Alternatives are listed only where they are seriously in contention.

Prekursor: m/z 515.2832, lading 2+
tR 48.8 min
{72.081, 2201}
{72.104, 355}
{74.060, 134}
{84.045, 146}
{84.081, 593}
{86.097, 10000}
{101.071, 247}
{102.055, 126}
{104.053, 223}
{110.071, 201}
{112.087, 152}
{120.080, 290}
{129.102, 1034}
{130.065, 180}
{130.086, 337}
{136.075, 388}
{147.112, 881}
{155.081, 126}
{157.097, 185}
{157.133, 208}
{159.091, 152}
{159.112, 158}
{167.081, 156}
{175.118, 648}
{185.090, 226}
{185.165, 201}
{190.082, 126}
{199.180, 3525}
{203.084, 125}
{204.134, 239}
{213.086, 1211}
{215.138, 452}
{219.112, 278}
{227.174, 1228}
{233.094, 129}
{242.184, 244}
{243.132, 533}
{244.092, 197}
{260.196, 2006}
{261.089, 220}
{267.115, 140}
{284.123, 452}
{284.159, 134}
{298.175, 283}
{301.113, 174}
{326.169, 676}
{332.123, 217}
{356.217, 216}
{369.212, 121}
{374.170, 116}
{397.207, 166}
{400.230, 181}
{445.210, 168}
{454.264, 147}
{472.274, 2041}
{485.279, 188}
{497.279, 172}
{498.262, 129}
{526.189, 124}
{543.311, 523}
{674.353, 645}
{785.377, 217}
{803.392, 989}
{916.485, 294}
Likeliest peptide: ILEMAPDIK [very strong, 99%]
Mods: none
Formula: C46H80N10O14S
Calculated mass: 1028.5576 Da
Precursor error: -5.6 ppm
Explained intensity: 78%
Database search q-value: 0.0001
Protein match: Ribonuclease (rnhC, A0A0K2G8L7)
Protein's organism: Nitrospira moscoviensis
Measured neutral mass: 1028.552 Da
Fragment annotation:
147.112: y1
260.196: y2
472.274: y4
543.311: y5
674.353: y6
803.392: y7
916.485: y8
227.174: b2
356.217: b3
129.102: y1-H2O
130.086: y1-NH3
242.184: y2-H2O
454.264: y4-H2O
785.377: y7-H2O
199.180: a2
185.090: int(PD-CO)
203.084: int(MA)
213.086: int(PD)
215.138: int(LE-CO)
233.094: int(EM-CO)
243.132: int(LE)
261.089: int(EM)
284.123: int(APD)
326.169: int(PDI)
332.123: int(EMA)
374.170: int(LEM)
397.207: int(APDI)
445.210: int(LEMA)
84.045: imm. E-H2O
84.081: imm. K-NH3
86.097: imm. L/I
102.055: imm. E
104.053: imm. M

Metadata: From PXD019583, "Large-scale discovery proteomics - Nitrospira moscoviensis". Source organism: Nitrospira moscoviensis. Recorded for this sample: run type: fraction series; strain: M-1; genome: NZ_CP011801.1; material: cells; medium: NOB mineral salts medium with nitrite; setting: membrane bioreactor, steady state; extract: soluble protein fraction, high pH reversed-phase fractionated; fraction: high pH fraction 4. Digest: trypsin. Measured on Q Exactive.